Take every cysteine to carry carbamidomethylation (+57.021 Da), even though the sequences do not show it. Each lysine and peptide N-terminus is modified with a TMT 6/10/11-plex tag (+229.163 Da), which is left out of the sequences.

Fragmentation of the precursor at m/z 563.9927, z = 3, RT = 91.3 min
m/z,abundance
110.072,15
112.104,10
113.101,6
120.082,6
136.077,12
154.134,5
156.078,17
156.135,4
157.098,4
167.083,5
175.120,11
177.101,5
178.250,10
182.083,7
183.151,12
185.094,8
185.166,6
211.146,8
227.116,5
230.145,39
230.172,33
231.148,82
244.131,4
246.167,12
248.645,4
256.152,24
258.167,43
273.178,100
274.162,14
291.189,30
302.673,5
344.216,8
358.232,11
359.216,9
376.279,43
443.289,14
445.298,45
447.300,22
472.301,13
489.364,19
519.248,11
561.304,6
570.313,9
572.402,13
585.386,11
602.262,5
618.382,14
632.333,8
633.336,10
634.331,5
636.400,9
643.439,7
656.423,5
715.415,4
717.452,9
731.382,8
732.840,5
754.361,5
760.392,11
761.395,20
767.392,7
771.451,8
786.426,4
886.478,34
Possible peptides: {"ELLADDPAM(ox)LK": "very high"}
Precursor error: +8.2 ppm
Cleavages seen: 9 of 10
Protein: 4Fe-4S ferredoxin-type domain-containing protein (Dhaf_3083, B8G045)
Location: 562-572
Residues the ladder does not order: P7-A8
Peak identities:
230.172  cleaved tag
359.216  b1
376.279  y1
472.301  b2
489.364  y2
572.402  y3-CH4SO
585.386  b3
636.400  y3
643.439  y4-CH4SO
656.423  b4
771.451  b5
886.478  b6

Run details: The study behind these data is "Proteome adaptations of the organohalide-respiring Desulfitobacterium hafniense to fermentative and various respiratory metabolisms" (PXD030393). Origin (species): Desulfitobacterium hafniense DCB-2. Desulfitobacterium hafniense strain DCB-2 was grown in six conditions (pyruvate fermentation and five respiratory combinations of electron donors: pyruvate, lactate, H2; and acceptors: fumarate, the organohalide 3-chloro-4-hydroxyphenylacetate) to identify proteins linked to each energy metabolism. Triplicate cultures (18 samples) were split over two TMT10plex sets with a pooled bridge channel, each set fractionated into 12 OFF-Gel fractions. The sample: strain: DCB-2; material: cells; extract: OFF-Gel peptide fraction; fraction: 01. The protease used was trypsin. Acquired on Orbitrap Fusion Lumos with HCD.